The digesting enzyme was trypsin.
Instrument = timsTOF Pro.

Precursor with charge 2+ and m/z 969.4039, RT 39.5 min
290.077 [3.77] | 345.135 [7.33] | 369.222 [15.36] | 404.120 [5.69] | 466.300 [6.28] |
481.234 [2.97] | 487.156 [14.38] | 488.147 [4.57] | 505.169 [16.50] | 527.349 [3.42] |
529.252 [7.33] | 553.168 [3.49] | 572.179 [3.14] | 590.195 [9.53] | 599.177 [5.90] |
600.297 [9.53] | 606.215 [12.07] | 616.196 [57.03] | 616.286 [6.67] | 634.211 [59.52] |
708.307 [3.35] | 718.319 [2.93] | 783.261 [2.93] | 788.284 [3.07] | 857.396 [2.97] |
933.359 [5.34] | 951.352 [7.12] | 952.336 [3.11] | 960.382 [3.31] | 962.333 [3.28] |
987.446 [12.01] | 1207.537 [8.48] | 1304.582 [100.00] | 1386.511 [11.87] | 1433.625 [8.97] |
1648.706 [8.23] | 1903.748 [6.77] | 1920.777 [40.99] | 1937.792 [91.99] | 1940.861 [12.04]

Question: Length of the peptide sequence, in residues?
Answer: 16 residues.

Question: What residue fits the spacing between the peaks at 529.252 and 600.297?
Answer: The spacing of 71.045 matches alanine (A), whose residue mass is 71.037.

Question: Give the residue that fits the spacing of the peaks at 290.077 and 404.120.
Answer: The observed gap, 114.043, agrees with the residue mass of asparagine (N), 114.043.

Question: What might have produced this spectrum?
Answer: C(+57.02)ENTEPGYNC(+57.02)LAC(+57.02)PPR [0.99]

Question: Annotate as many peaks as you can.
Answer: 290.077 (b2), 369.222 (y3), 404.120 (b3), 487.156 (b4-H2O), 488.147 (b4-NH3), 505.169 (b4), 529.252 (y4), 600.297 (y5), 606.215 (a5), 616.196 (b5-H2O), 634.211 (b5), 708.307 (y12-H2O(2+)), 788.284 (b7), 951.352 (b8), 960.382 (p-H2O(2+)), 987.446 (y8), 1207.537 (y10), 1304.582 (y11), 1433.625 (y12), 1648.706 (y14), 1937.792 (p)

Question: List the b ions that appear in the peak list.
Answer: b2, b3, b4, b5, b7 and b8.